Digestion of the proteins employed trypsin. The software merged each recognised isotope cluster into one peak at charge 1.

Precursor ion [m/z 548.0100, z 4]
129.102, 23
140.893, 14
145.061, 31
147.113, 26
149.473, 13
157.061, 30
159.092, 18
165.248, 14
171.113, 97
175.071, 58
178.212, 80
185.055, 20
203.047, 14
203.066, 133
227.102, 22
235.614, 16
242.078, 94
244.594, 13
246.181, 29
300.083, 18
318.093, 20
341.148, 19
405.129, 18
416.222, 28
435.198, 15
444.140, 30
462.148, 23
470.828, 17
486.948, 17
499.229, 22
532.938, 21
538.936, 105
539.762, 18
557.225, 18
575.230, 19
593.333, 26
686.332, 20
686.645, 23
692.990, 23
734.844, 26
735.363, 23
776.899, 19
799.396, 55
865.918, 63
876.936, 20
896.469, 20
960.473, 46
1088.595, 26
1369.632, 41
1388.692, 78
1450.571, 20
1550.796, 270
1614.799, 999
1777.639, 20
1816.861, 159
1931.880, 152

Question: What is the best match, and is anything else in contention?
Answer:
* IGSDSDPENWKETHTM[+15.9949]VVK: 99%

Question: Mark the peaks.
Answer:
y1-H2O: 129.102
int. GS: 145.061
y1: 147.113
Imm-W: 159.092
b2: 171.113
int. SD-CO: 175.071
int. SD-H2O: 185.055
int. SD: 203.066
int. PE: 227.102
y2: 246.181
int. DSD-H2O: 300.083
int. DSD: 318.093
int. PEN: 341.148
y7++: 416.222
y13+++: 538.936
b6-H2O: 557.225
b6: 575.230
y5: 593.333
y11-NH3++: 686.332
y13-NH3++: 799.396
y8: 960.473
y11: 1388.692
y13-CH4SO: 1550.796
y13: 1614.799
y15: 1816.861
y16: 1931.880

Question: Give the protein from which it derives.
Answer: L-lactate dehydrogenase (LOC113506948, A0A5H1ZR53, Trichoplusia ni), residues 250 to 268.